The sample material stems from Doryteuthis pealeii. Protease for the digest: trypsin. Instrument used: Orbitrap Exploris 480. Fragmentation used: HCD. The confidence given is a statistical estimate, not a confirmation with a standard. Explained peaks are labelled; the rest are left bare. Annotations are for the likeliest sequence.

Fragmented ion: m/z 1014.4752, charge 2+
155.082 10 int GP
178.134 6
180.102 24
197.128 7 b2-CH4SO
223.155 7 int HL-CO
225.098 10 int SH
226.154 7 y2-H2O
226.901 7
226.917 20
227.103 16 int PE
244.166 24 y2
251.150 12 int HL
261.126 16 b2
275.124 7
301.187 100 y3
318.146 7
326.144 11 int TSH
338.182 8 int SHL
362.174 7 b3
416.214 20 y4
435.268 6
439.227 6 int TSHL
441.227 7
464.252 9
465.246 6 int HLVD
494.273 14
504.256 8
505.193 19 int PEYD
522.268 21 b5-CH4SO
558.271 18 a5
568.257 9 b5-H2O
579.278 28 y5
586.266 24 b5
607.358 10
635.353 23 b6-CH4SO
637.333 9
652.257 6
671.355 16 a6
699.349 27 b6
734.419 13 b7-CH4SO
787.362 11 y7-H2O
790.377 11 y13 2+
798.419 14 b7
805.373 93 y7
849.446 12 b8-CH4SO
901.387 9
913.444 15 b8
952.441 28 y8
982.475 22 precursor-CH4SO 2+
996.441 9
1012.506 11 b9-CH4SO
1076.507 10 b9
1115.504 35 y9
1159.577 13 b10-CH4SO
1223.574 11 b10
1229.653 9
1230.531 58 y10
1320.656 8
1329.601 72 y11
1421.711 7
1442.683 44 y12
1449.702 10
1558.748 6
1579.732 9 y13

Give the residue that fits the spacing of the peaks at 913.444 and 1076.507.
With a residue mass of 163.063, tyrosine (Y) matches the gap of 163.063.

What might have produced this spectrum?
IM(+15.99)TSHLVDYFPEYDGPK, probability 99%

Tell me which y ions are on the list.
y2, y3, y4, y5, y7, y8, y9, y10, y11, y12 and y13.